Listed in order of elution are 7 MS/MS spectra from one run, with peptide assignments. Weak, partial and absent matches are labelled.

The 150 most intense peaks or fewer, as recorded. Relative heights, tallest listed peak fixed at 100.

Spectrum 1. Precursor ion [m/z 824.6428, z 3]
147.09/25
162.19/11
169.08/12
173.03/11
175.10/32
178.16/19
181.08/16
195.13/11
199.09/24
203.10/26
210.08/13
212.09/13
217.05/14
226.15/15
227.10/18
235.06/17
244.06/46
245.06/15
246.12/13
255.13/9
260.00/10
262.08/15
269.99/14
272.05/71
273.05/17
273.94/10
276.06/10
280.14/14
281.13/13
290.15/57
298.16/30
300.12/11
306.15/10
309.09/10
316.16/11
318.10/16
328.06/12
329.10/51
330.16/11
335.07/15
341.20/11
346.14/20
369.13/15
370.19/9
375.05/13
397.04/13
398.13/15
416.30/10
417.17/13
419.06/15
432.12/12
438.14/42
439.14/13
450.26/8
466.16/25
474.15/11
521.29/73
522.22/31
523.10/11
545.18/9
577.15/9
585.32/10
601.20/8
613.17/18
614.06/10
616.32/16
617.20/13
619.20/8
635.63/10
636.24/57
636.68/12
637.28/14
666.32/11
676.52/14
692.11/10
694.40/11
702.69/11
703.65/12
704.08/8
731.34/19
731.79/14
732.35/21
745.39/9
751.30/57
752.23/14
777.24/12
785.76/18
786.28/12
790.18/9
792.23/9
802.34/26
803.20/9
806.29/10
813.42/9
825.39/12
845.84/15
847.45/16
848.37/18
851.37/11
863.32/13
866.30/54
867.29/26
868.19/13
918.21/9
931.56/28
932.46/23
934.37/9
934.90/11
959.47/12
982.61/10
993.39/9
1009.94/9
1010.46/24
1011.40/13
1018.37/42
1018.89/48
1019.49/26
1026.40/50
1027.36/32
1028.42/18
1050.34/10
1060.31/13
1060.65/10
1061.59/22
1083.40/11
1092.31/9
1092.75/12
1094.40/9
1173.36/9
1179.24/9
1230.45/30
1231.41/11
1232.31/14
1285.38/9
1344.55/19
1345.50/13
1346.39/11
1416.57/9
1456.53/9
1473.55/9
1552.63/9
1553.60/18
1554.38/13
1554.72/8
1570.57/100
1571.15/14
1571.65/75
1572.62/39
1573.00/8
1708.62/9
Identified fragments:
m/z 175.10: y1 +R
m/z 335.07: y2 +C(cam)
m/z 521.29: y4 +SV
m/z 636.24: y5 +D
m/z 751.30: y6 +D
m/z 866.30: y7 +D
m/z 1026.40: y8 +C(cam)
m/z 1173.36: y9 +F
m/z 1230.45: y10 +G
m/z 1344.55: y11 +N
m/z 1473.55: y12 +E
m/z 1570.57: y13 +P
m/z 785.76: y13²⁺
m/z 934.37: y15²⁺ +C(cam)H
m/z 1018.37: y17²⁺ +PA
m/z 290.15: b2 +EC(cam)
m/z 318.10: y2-NH3
m/z 417.17: y3-NH3
m/z 619.20: y5-NH3
m/z 272.05: b2-H2O
m/z 262.08: a2
m/z 522.22: y4+i
m/z 752.23: y6+i
m/z 867.29: y7+i
m/z 1027.36: y8+i
m/z 1231.41: y10+i
m/z 1345.50: y11+i
Rank 1: EC(cam)FPAC(cam)HPENGFC(cam)DDDSVC(cam)R (0.99)
Chemical formula: C99H142N30O37S4; Specificity: one end was not made by the enzyme

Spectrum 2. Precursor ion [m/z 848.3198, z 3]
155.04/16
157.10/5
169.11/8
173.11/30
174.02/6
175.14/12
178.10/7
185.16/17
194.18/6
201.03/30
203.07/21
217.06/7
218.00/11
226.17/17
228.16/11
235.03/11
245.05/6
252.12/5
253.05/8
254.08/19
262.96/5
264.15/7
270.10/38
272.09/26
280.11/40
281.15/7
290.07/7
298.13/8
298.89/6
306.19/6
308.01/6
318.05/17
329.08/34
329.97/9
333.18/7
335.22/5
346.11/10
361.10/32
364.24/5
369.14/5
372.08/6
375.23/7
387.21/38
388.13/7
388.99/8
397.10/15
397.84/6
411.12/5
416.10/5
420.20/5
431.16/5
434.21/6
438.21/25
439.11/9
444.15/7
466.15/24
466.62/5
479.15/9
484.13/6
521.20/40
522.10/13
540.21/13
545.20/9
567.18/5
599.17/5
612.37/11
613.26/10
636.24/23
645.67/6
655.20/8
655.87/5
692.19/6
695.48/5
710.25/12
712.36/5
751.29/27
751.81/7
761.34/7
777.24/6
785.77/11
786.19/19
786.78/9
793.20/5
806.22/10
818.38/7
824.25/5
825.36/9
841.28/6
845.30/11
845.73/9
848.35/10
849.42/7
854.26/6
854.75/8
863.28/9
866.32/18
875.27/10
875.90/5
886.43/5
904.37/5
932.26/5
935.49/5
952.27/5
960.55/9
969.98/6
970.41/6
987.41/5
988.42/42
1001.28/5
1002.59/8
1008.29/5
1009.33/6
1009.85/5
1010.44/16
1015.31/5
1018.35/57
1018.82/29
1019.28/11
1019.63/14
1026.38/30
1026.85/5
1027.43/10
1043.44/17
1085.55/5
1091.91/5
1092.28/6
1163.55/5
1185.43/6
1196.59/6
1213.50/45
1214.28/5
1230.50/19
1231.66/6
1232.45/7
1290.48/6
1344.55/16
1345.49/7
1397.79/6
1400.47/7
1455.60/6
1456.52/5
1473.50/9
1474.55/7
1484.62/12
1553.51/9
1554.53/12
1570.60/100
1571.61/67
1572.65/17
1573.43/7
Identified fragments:
m/z 175.14: y1 +R
m/z 335.22: y2 +C(cam)
m/z 434.21: y3 +V
m/z 521.20: y4 +S
m/z 636.24: y5 +D
m/z 751.29: y6 +D
m/z 866.32: y7 +D
m/z 1026.38: y8 +C(cam)
m/z 1230.50: y10 +GF
m/z 1344.55: y11 +N
m/z 1473.50: y12 +E
m/z 1570.60: y13 +P
m/z 786.19: y13²⁺
m/z 969.98: y16²⁺ +AC(cam)H
m/z 1018.35: y17²⁺ +P
m/z 1091.91: y18²⁺ +F
m/z 201.03: b2 +AE
m/z 361.10: b3 +C(cam)
m/z 157.10: y1-H2O
m/z 1008.29: y8-H2O
m/z 1553.51: y13-NH3
m/z 845.30: y14-H2O²⁺
m/z 173.11: a2
m/z 333.18: a3
m/z 522.10: y4+i
m/z 1231.66: y10+i
m/z 1345.49: y11+i
m/z 1474.55: y12+i
m/z 1571.61: y13+i
Rank 1: AEC(cam)FPAC(cam)HPENGFC(cam)DDDSVC(cam)R (0.99)
Chemical formula: C102H147N31O38S4; Specificity: one end was not made by the enzyme

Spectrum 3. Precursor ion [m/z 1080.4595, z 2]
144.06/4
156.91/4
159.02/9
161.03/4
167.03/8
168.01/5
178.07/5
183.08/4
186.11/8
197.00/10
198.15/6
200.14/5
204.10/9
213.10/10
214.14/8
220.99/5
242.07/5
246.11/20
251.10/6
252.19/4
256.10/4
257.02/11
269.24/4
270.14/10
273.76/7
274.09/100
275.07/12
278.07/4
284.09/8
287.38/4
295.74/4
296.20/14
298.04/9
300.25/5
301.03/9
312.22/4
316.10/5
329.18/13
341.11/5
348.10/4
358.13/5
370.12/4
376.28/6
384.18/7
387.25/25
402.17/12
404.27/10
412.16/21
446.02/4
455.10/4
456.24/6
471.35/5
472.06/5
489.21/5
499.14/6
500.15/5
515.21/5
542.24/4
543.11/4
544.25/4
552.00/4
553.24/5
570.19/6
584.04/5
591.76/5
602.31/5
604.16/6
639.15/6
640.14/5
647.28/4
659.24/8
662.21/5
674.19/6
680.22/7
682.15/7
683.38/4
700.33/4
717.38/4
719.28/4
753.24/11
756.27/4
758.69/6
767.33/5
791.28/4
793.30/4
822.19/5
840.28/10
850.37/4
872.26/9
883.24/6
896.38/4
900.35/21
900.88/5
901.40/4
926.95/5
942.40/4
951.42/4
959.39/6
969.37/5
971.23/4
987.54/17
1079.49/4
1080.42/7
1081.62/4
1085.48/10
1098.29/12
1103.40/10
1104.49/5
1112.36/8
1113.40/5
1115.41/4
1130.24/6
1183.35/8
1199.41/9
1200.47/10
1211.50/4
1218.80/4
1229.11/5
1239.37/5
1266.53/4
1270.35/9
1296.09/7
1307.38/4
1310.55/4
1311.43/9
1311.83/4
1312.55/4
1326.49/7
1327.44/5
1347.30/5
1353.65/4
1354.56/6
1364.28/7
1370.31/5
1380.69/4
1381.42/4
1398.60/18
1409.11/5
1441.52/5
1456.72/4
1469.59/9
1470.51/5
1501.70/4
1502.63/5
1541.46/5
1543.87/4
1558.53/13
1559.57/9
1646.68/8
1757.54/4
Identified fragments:
m/z 161.03: y2 +AA
m/z 376.28: y4 +QS
m/z 659.24: y7 +PDA
m/z 1103.40: y10 +HC(cam)F
m/z 1558.53: y14
m/z 274.09: b2 +LC(cam)
m/z 387.25: b3 +L
m/z 515.21: b4 +Q
m/z 602.31: b5 +S
m/z 942.40: b8 +PEN
m/z 1354.56: b11 +DHC(cam)
m/z 1501.70: b12 +F
m/z 358.13: y4-H2O
m/z 1085.48: y10-H2O
m/z 1200.47: y11-H2O
m/z 256.10: b2-H2O
m/z 246.11: a2
m/z 1104.49: y10+i
m/z 1559.57: y14+i
Rank 1: LC(cam)LQSPENDHC(cam)FPDAQSAA (0.90)
Chemical formula: C89H134N26O33S2; Specificity: one end was not made by the enzyme

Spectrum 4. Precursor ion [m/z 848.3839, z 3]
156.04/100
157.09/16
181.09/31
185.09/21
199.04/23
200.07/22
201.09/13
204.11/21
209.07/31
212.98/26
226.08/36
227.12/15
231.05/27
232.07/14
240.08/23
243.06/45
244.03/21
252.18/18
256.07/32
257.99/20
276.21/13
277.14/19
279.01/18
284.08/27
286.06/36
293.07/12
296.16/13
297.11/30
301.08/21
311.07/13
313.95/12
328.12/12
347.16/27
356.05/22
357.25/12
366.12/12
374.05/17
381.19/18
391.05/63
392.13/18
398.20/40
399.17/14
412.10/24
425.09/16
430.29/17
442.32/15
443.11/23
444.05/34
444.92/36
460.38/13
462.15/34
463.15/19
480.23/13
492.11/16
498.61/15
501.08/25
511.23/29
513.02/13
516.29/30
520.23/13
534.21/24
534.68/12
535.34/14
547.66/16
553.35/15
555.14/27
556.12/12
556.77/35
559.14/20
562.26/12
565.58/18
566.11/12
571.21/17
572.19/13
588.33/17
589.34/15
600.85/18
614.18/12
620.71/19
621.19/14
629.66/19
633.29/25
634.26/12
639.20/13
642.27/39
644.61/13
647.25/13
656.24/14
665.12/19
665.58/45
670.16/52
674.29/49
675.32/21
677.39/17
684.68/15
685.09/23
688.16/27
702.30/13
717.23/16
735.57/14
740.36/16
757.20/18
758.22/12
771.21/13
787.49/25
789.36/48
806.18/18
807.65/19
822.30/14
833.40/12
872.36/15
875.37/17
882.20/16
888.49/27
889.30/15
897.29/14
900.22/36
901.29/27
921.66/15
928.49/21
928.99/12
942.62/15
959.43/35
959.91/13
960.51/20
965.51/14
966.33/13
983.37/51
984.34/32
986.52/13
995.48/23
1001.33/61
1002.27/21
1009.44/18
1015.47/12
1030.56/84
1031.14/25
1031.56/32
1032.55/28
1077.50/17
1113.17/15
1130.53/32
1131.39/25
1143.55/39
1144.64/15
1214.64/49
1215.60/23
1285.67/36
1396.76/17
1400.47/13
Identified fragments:
m/z 156.04: y1 +H
m/z 284.08: y2 +K
m/z 398.20: y3 +N
m/z 511.23: y4 +I
m/z 674.29: y5 +Y
m/z 789.36: y6 +D
m/z 888.49: y7 +V
m/z 444.92: y7²⁺
m/z 959.43: y8 +A
m/z 1030.56: y9 +A
m/z 1143.55: y10 +L
m/z 1214.64: y11 +A
m/z 1285.67: y12 +A
m/z 928.49: y17²⁺
m/z 688.16: b6
m/z 900.22: b8 +PD
m/z 1001.33: b9 +T
m/z 629.66: b11²⁺ +EQ
m/z 665.58: b12²⁺ +A
m/z 1400.47: b13 +A
m/z 1130.53: b21²⁺
m/z 381.19: y3-NH3
m/z 209.07: b2-H2O
m/z 555.14: b5-H2O
m/z 670.16: b6-H2O
m/z 199.04: a2
m/z 399.17: y3+i
m/z 556.12: b5-H2O+i
m/z 675.32: y5+i
m/z 889.30: y7+i
m/z 1002.27: b9+i
m/z 1144.64: y10+i
m/z 1215.60: y11+i
Rank 1: EPAC(cam)DDPDTEQAALAAVDYINKH (0.99)
Chemical formula: C107H163N29O41S; Specificity: one end was not made by the enzyme

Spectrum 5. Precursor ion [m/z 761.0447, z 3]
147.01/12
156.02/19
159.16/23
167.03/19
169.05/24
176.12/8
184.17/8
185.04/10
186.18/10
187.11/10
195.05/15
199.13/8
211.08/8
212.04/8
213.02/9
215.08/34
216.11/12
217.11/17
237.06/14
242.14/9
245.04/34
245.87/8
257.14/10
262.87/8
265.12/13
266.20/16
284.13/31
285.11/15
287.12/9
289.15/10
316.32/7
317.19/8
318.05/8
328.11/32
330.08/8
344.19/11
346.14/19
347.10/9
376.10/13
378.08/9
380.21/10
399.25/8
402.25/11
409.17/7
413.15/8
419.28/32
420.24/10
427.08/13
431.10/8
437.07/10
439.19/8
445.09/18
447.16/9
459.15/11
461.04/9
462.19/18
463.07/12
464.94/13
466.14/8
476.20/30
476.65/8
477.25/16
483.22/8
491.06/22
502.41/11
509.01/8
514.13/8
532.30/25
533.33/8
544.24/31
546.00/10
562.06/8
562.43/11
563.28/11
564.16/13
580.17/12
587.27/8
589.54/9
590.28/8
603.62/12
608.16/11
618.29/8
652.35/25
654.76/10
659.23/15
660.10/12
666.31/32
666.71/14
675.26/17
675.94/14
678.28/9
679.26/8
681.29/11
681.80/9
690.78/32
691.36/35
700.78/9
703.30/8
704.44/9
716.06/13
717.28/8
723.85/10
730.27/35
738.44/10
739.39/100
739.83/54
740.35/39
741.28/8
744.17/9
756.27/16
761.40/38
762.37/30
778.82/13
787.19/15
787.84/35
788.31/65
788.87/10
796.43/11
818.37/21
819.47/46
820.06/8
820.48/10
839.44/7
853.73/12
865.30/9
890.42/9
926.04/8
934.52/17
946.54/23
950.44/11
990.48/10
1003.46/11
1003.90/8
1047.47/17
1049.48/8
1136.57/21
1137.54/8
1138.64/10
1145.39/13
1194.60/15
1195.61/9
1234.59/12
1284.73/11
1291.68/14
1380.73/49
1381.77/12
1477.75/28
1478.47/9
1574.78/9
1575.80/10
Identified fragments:
m/z 147.01: y1 +K
m/z 284.13: y2 +H
m/z 431.10: y3 +F
m/z 544.24: y4 +I
m/z 691.36: y5 +F
m/z 819.47: y6 +K
m/z 934.52: y7 +D
m/z 1049.48: y8 +D
m/z 1136.57: y9 +S
m/z 1380.73: y11 +PF
m/z 690.78: y11²⁺
m/z 1477.75: y12 +P
m/z 739.39: y12²⁺
m/z 1574.78: y13 +P
m/z 788.31: y13²⁺
m/z 215.08: b2 +VD
m/z 344.19: b3 +E
m/z 445.09: b4 +T
m/z 608.16: b5 +Y
m/z 926.04: b16²⁺
m/z 413.15: y3-H2O
m/z 187.11: a2
m/z 1137.54: y9+i
m/z 1381.77: y11+i
m/z 1575.80: y13+i
Rank 1: VDETYVPPPFSDDKFIFHK (0.99)
Chemical formula: C109H153N23O31; Specificity: one end was not made by the enzyme

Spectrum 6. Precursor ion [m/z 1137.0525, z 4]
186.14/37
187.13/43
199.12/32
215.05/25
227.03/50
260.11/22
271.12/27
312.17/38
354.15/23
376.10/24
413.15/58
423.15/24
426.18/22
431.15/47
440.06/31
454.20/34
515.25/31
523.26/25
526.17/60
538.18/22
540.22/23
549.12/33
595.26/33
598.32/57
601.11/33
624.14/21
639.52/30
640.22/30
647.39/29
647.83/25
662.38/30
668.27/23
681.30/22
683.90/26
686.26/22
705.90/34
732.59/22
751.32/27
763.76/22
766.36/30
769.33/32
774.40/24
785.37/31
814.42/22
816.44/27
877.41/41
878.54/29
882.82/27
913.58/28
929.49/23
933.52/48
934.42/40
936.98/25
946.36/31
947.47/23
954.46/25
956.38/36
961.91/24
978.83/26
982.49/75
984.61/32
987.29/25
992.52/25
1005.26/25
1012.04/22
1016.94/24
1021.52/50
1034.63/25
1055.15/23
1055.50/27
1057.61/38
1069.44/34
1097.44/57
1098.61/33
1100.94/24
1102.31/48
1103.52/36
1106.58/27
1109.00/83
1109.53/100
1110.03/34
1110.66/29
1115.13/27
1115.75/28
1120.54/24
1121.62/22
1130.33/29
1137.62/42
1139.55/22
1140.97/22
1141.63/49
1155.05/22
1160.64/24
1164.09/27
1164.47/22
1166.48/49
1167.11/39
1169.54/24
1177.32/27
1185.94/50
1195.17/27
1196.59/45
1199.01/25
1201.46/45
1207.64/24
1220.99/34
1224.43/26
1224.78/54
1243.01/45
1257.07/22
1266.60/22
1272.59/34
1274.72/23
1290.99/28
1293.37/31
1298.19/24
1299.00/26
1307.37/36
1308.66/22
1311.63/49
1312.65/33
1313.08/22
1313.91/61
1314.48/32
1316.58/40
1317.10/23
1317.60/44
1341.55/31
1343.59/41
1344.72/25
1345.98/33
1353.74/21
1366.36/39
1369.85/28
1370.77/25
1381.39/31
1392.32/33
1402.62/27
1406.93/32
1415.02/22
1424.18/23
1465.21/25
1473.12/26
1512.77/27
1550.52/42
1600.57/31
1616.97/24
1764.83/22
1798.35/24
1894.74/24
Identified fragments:
m/z 271.12: y4²⁺
m/z 640.22: y5 +V
m/z 769.33: y6 +E
m/z 982.49: y8 +NV
m/z 1097.44: y9 +D
m/z 1196.59: y10 +V
m/z 1343.59: y11 +F
m/z 1109.00: y18²⁺
m/z 1316.58: y22²⁺
m/z 1366.36: y23²⁺ +V
m/z 1473.12: y25²⁺ +VD
m/z 431.15: b4
m/z 816.44: b8
m/z 913.58: b9 +P
m/z 1141.63: b11 +EV
m/z 1402.62: b13 +TC(cam)
m/z 1465.21: b27²⁺
m/z 523.26: y4-H2O
m/z 312.17: b3-H2O
m/z 413.15: b4-H2O
m/z 751.32: y6-H2O or b14²⁺
m/z 1098.61: y9+i
m/z 1344.72: y11+i
Rank 1: DTLTISGKPEVTC(cam)VVVDVGQDDPEVQFSWFVDNVEVH(cam)TAR (0.70)

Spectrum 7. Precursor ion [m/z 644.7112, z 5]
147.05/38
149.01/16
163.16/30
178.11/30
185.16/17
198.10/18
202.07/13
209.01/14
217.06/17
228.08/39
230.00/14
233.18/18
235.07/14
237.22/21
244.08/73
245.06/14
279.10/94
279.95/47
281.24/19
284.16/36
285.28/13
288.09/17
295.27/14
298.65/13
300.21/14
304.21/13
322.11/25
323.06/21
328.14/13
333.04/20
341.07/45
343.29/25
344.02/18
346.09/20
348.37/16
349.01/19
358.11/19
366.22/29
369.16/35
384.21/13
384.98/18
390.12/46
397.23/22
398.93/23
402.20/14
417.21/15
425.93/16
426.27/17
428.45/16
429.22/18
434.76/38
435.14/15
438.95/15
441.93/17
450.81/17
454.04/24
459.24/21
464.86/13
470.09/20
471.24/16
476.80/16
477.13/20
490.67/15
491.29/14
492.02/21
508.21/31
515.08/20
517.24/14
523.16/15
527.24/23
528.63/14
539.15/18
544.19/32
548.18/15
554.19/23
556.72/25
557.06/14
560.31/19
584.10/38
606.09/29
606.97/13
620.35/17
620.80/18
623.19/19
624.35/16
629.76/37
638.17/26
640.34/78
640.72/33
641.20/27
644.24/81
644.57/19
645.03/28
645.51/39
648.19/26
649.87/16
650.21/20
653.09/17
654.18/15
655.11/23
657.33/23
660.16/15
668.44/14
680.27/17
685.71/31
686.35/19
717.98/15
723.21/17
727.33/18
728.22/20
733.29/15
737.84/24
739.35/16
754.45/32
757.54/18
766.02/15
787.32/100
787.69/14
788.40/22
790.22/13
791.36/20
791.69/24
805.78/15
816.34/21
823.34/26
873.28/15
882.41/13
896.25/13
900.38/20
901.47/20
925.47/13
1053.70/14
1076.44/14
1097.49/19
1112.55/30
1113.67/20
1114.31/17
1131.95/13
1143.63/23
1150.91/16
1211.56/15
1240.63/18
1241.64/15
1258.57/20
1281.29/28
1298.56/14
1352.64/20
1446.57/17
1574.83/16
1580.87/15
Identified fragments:
m/z 147.05: y1 +K
m/z 390.12: y4 +ATA
m/z 477.13: y5 +S
m/z 925.47: y17²⁺
m/z 244.08: b2 +KD
m/z 341.07: b3 +P
m/z 470.09: b4 +E
m/z 527.24: b5 +G
m/z 640.34: b6 +L
m/z 787.32: b7 +F
m/z 900.38: b8 +L
m/z 450.81: b8²⁺
m/z 1143.63: b10 +QD
m/z 629.76: b11²⁺ +N
m/z 685.71: b12²⁺ +I
m/z 882.41: b8-H2O
m/z 1352.64: b12-H2O
Rank 1: KDPEGLFLQDNIVAEFSVDENGHM(cam)SATAK (0.20); or KDPEGLFLQDNIVAEFSVDENGH(cam)MSATAK (0.15); or KDPEGLFLQDNIVAEFSVD(cam)ENGHMSATAK (0.10); or KDPEGLFLQDNIVAEFSVDE(cam)NGHMSATAK (0.10)

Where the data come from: Proteolysis: trypsin. MS2 fragmentation method: HCD. Fragments were measured at unit resolution, so match them within 0.5 m/z.